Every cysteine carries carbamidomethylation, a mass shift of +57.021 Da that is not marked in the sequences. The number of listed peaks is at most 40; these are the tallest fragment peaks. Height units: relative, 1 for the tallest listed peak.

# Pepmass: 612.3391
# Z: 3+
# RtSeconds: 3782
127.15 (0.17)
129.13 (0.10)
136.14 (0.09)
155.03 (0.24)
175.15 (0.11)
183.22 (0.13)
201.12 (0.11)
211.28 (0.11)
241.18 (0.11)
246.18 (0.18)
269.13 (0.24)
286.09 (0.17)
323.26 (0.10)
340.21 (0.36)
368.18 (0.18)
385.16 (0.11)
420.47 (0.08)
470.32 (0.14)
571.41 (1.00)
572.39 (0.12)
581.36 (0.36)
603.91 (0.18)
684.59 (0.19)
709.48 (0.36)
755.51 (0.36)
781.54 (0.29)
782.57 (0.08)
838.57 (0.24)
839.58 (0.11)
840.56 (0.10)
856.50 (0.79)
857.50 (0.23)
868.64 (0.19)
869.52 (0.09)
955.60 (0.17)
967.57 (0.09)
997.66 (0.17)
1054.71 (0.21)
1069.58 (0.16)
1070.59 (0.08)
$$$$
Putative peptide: LDRVAEALEGPLPVEAR
Confidence in the match: 0.99
Elemental formula: C80H135N23O26
Mass error: +0.3 ppm
Cleavages seen: 8 of 16
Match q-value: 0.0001
Protein's organism: Methylorubrum extorquens
Precursor neutral mass: 1833.995 Da
Labelled peaks: 175.15 -> y1 | 211.28 -> b2-H2O | 246.18 -> y2 | 571.41 -> y5 | 572.39 -> y5 13C | 684.59 -> y6 | 755.51 -> b7 | 781.54 -> y7 | 782.57 -> y7 13C | 838.57 -> y8 | 839.58 -> y8 13C | 868.64 -> b8 | 869.52 -> b8 13C | 967.57 -> y9 | 997.66 -> b9 | 1054.71 -> b10

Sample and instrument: Organism: Methylorubrum extorquens PA1. Experimental condition: strain: PA1; material: bacterial cells. The digestion used trypsin. Instrument: Orbitrap Fusion; fragmentation: HCD. Fragments were measured at unit resolution, so match them within 0.5 m/z.